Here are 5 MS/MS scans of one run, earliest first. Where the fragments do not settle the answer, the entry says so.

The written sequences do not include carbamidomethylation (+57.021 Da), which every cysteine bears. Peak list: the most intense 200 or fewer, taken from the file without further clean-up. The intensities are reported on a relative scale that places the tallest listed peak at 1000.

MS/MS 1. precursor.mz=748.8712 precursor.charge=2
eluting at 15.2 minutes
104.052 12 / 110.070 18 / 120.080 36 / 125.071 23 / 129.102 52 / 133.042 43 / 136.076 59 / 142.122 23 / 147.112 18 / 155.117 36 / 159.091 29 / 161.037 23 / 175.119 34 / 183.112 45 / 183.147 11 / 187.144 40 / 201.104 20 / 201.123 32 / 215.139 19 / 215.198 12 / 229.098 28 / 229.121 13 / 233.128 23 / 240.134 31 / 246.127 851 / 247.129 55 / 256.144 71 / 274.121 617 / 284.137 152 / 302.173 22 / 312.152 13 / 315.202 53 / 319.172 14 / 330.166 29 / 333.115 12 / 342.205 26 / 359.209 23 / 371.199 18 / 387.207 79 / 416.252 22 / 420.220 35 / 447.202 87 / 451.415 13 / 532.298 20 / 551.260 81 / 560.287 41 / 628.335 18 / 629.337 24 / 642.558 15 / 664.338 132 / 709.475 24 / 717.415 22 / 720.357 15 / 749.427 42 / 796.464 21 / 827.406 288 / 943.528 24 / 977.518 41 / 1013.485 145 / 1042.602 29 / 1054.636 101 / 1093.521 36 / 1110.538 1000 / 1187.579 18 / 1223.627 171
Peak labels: 175.119 y1 +R, 319.172 y3 +SG, 420.220 y4 +T, 551.260 y5 +M, 664.338 y6 +I, 827.406 y7 +Y, 1013.485 y8 +W, 1110.538 y9 +P, 1223.627 y10 +I, 274.121 b2 +CI, 387.207 b3 +I, 1093.521 y9-NH3, 133.042 a1, 246.127 a2, 359.209 a3, 256.144 internal-PW-CO, 284.137 internal-PW, 447.202 internal-PWY, 560.287 internal-IPWY, 104.052 imm M, 136.076 imm Y, 159.091 imm W, 247.129 a2 13C
Proposed peptide: CIIPWYIMTSGR (99%)
Modified residues: only the fixed ones | Monoisotopic mass: 1495.7316 Da | Share of listed intensity explained: 78%

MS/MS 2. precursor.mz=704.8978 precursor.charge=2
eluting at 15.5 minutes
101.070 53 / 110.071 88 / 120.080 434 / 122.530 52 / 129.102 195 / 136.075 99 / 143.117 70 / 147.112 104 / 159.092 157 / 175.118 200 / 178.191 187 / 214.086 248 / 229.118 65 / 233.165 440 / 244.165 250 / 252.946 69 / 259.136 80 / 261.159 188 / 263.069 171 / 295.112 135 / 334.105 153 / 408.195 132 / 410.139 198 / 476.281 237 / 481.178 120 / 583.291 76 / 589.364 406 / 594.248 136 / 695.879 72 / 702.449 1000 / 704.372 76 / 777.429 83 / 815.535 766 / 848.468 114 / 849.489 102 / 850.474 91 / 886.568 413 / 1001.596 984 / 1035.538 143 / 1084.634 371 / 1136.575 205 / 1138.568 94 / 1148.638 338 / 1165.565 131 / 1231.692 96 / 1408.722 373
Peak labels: 175.118 y1 +R, 476.281 y4 +SLT, 589.364 y5 +L, 702.449 y6 +L, 815.535 y7 +I, 886.568 y8 +A, 1001.596 y9 +D, 1148.638 y10 +M(+15.99), 261.159 b2 +IF, 408.195 b3 +M(+15.99), 259.136 y2-NH3, 1084.634 y10-CH4SO, 233.165 a2, 263.069 internal-M(+15.99)D, 295.112 internal-FM(+15.99), 334.105 internal-M(+15.99)DA, 410.139 internal-FM(+15.99)D, 120.080 imm F
Proposed peptide: IFM(+15.99)DAILLSLTR (99%)
Modified residues: oxidation on M3 | Monoisotopic mass: 1407.7796 Da | Share of listed intensity explained: 65%

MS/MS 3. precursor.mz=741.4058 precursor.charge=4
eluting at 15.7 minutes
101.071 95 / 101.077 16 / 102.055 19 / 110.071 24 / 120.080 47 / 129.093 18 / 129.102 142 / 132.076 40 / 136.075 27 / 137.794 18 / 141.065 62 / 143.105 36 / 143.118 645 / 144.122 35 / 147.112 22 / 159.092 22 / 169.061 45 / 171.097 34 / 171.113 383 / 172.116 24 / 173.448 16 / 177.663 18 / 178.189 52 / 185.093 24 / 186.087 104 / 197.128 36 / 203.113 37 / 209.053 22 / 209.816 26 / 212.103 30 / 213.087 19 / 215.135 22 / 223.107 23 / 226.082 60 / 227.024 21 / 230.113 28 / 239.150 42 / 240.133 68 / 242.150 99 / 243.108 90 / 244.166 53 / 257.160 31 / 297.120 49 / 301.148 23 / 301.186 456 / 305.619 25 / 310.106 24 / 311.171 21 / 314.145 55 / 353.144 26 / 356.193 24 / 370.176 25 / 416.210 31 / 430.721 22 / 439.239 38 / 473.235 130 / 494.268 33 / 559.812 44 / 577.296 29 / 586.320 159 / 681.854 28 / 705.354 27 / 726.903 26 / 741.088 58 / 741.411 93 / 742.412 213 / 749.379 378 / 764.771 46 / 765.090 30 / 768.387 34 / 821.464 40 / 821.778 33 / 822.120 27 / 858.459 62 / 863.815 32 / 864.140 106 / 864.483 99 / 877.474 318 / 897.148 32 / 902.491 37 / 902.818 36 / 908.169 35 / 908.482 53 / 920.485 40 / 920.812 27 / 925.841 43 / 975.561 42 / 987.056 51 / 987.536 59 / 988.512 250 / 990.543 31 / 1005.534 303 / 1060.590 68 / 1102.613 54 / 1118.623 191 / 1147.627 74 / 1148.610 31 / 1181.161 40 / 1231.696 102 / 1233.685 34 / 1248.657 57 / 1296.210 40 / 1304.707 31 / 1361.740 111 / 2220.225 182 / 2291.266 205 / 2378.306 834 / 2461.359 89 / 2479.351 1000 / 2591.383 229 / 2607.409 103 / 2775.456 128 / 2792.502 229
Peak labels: 147.112 y1 +K, 244.166 y2 +P, 301.186 y3 +G, 416.210 y4 +D, 473.235 y5 +G, 586.320 y6 +L, 749.379 y7 +Y, 877.474 y8 +K, 439.239 y8++, 1005.534 y9 +Q, 1118.623 y10 +I, 559.812 y10++, 1231.696 y11 +L, 2220.225 y20, 2291.266 y21 +A, 2378.306 y22 +S, 2479.351 y23 +T, 2607.409 y24 +Q, 2792.502 y26 +AN, 171.113 b2 +AV, 242.150 b3 +A, 356.193 b4 +N, 129.102 y1-H2O, 987.536 y9-H2O, 988.512 y9-NH3, 494.268 y9-H2O++, 2461.359 y23-H2O, 2775.456 y26-NH3, 143.118 a2, 186.087 internal-AN, 212.103 internal-QT-H2O, 230.113 internal-QT, 243.108 internal-NQ, 257.160 internal-QK, 314.145 internal-ANQ, 101.071 imm Q, 102.055 imm E, 120.080 imm F, 136.075 imm Y, 144.122 a2 13C, 172.116 b2 13C
Proposed peptide: AVANQTSATFLRVVGSELIQKYLGDGPK (99%)
Modified residues: none | Monoisotopic mass: 2961.5924 Da | Share of listed intensity explained: 69%

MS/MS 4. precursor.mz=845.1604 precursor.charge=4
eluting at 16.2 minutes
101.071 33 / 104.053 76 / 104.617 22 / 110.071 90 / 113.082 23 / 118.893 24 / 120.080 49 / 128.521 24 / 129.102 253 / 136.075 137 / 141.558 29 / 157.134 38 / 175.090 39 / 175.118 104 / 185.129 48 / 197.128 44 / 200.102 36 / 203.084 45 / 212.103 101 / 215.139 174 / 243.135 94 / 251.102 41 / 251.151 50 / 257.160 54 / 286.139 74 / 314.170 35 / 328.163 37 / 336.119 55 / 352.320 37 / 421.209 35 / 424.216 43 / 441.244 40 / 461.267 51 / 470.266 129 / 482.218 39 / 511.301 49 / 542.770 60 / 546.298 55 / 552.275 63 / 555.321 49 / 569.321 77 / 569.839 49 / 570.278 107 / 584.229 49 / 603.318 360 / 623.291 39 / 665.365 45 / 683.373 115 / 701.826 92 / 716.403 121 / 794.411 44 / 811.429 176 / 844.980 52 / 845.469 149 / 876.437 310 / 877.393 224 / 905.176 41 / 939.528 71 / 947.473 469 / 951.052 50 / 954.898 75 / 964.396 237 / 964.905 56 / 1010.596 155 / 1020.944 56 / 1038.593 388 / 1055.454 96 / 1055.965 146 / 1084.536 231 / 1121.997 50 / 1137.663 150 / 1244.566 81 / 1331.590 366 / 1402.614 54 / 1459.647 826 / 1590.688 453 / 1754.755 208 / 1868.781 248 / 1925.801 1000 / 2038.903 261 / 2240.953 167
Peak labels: 175.118 y1 +R, 546.298 y5, 603.318 y6 +G, 716.403 y7 +I, 876.437 y8 +C, 947.473 y9 +A, 1084.536 y10 +H, 542.770 y10++, 1244.566 y11 +C, 1331.590 y12 +S, 1402.614 y13 +A, 701.826 y13++, 1459.647 y14 +G, 1590.688 y15 +M, 877.393 y16++ +Y, 1868.781 y17 +D, 1925.801 y18 +G, 2038.903 y19 +L, 1055.454 y20++ +A, 2240.953 y21 +M, 243.135 b2 +EL, 314.170 b3 +A, 570.278 b5 +QQ, 683.373 b6 +I, 811.429 b7 +Q, 939.528 b8 +K, 470.266 b8++, 1038.593 b9 +V, 1137.663 b10 +V, 257.160 y2-NH3, 954.898 y18-NH3++, 424.216 b4-H2O, 552.275 b5-H2O, 665.365 b6-H2O, 794.411 b7-NH3, 461.267 b8-H2O++, 215.139 a2, 1010.596 a9, 157.134 internal-LA-CO, 175.090 internal-MA-CO, 185.129 internal-LA, 200.102 internal-AQ, 203.084 internal-MA, 286.139 internal-LGD, 328.163 internal-AQQ, 336.119 internal-GDY, 441.244 internal-LAQQ, 482.218 internal-HACI, 101.071 imm Q, 104.053 imm M, 110.071 imm H, 136.075 imm Y, 1055.965 y20++ 13C
Proposed peptide: ELAQQIQKVVMALGDYMGASCHACIGGTNVR (99%)
Modified residues: only the fixed ones | Monoisotopic mass: 3376.6149 Da | Share of listed intensity explained: 81%

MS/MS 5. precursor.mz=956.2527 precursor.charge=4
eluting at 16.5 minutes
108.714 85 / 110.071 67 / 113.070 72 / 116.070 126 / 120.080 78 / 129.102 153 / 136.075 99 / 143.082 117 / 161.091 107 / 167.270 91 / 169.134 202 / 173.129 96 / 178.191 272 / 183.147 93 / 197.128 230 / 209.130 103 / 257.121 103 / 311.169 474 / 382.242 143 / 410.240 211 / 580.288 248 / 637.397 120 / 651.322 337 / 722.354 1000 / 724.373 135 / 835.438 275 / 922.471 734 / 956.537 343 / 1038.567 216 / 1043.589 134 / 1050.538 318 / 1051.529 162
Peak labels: 580.288 y4, 651.322 y5 +A, 722.354 y6 +A, 835.438 y7 +L, 922.471 y8 +S, 1050.538 y9 +Q, 161.091 a2, 143.082 internal-AA, 169.134 internal-PV-CO, 197.128 internal-PV, 311.169 internal-PVN, 410.240 internal-PVNV, 120.080 imm F, 136.075 imm Y
Proposed peptide: STPVNVPISQKFTDLFEKMVPVSVQQSLAAYNQR (60%) / none of these (40%)

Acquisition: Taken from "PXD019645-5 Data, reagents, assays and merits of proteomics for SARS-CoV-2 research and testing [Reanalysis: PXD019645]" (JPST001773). Cell lysate digested and fractionated offline (about 48 fractions); fractions analysed by LC-MS/MS on an Orbitrap Fusion Lumos, processed with MaxQuant. The digestion used trypsin. The experiment used Orbitrap Fusion Lumos as its mass spectrometer.